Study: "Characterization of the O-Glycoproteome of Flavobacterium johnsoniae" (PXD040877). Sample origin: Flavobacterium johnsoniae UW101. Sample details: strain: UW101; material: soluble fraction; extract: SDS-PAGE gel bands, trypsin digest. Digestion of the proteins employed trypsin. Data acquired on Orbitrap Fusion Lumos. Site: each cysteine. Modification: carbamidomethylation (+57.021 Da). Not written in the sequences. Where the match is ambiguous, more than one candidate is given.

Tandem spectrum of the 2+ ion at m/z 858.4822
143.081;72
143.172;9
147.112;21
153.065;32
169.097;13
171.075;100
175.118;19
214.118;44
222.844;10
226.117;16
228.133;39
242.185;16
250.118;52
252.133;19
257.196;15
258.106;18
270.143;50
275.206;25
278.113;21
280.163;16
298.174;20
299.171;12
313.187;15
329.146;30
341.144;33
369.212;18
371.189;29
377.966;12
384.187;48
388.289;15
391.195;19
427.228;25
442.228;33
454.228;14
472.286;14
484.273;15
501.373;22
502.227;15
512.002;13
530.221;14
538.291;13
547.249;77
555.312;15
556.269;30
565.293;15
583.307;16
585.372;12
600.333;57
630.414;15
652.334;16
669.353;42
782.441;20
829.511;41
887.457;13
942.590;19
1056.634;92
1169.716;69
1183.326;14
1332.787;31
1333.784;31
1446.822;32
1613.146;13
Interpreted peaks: 147.112 y1 +K; 275.206 y2 +K; 388.289 y3 +I; 501.373 y4 +I; 630.414 y5 +E; 829.511 y7 +AQ; 942.590 y8 +L; 1056.634 y9 +N; 1169.716 y10 +I; 1332.787 y11 +Y; 1446.822 y12 +N; 171.075 b2 +(+42.01)-GA; 270.143 b3 +V; 384.187 b4 +N; 547.249 b5 +Y; 887.457 b8 +INL; 257.196 y2-H2O; 153.065 b2-H2O; 252.133 b3-H2O; 530.221 b5-NH3; 143.081 a2; 214.118 int VN; 228.133 int IN; 242.185 int IK; 250.118 int NY-CO; 258.106 int QE; 278.113 int NY; 299.171 int NLA; 313.187 int LAQ; 329.146 int AQE; 371.189 int QEI; 391.195 int NYI; 427.228 int NLAQ; 442.228 int LAQE; 484.273 int QEII; 1333.784 y11 iso1
Top candidate: (+42.01)-GAVNYINLAQEIIKK - strong, 85%
Chemical formula: C78H130N20O23 | Precursor error: -6.9 ppm | Intensity explained: 71% | Backbone bonds with an ion: 12 of 14 | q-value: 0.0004 | From protein: Cobyrinic acid a,c-diamide synthase (Fjoh_0202, A5FNH7) | Location: 238-252 | Observed mass: 1714.950 Da